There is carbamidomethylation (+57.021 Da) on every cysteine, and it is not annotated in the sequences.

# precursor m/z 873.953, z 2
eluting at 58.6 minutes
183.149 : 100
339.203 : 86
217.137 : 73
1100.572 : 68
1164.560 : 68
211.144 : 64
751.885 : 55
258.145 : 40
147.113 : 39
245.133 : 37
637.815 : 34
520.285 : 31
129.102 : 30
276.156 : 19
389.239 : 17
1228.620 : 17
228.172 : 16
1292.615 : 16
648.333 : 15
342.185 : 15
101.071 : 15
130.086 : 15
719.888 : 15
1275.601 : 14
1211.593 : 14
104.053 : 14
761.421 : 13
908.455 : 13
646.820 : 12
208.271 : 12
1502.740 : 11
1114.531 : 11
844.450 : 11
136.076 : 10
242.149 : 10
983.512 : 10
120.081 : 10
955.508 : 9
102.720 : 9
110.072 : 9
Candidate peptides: {"MLPLQGAQM[+15.9949]LQMLEK": "99%"}
Modifications: oxidation on M9; Chemical formula: C75H131N19O22S3; Monoisotopic mass: 1745.8878 Da; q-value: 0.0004; Protein match: Glycine N-acyltransferase (GLYAT, Q6IB77); Residues: 2-16; Neutral mass: 1745.891 Da; Residues whose order the peaks leave open: M1-L2, G6-Q8
Peak annotations:
| m/z | ion |
|---|---|
| 183.149 | int LP-28 |
| 339.203 | int PLQ |
| 217.137 | a_2 |
| 1100.572 | y_10-64 |
| 1164.560 | y_10 |
| 211.144 | int LP |
| 751.885 | y_13^2+ |
| 258.145 | y_2-18 |
| 147.113 | y_1 |
| 245.133 | b_2 |
| 637.815 | y_11-18^2+ |
| 520.285 | y_4 |
| 129.102 | y_1-18 |
| 276.156 | y_2 |
| 389.239 | y_3 |
| 1292.615 | y_11 |
| 648.333 | y_5 |
| 342.185 | b_3 |
| 101.071 | imm(Q) |
| 130.086 | y_1-17 |
| 719.888 | y_13-64^2+ |
| 1275.601 | y_11-17 |
| 104.053 | imm(M) |
| 761.421 | y_6 |
| 908.455 | y_7 |
| 646.820 | y_11^2+ |
| 242.149 | int LQ |

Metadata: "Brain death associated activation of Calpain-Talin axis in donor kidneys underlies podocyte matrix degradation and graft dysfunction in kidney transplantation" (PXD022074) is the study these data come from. Sample source (organism): Homo sapiens. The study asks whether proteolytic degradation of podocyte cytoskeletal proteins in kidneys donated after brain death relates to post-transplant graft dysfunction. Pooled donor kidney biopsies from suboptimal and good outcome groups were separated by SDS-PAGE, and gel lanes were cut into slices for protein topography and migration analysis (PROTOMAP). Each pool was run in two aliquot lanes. Digested with trypsin. Acquisition was done on Q Exactive HF.